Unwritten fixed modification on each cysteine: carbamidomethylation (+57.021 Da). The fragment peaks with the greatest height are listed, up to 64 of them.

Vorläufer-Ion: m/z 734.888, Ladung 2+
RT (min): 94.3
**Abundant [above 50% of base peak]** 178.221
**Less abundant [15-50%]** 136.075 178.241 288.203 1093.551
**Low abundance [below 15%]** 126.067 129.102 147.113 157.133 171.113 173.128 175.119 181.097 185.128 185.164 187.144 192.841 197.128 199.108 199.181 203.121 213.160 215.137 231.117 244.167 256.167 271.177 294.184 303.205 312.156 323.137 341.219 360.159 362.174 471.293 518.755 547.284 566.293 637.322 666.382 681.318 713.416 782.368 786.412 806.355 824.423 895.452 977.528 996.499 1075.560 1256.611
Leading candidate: VLYPTLTDYDIR
Reliability: 0.99
Chemical formula: C68H105N15O21 | Theoretical neutral mass: 1467.7609 Da | Order not fixed by the main ion series: V1-L2, Y9-D10
Fragment matches:
1093.55  y(9)+
288.20  y(2)+
136.08  Y immonium
996.50  y(8)+
213.16  b(2)+
185.16  a(2)+
782.37  y(6)+
895.45  y(7)+
566.29  y(4)+
175.12  y(1)+
1256.61  y(10)+
199.11  internal PT
681.32  y(5)+
171.11  internal PT-CO
181.10  internal PT-H2O
215.14  internal TL
197.13  internal TL-H2O
547.28  y(9)++
271.18  y(2)-NH3+
187.14  internal TL-CO

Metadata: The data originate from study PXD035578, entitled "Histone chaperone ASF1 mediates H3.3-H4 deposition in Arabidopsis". The sample analysed here came from Arabidopsis thaliana. Conditions of this sample: strain: Col-0; method: IP-MS, 140 min gradient, Orbitrap. The enzyme used for digestion was trypsin. For these spectra the fragmentation method was HCD.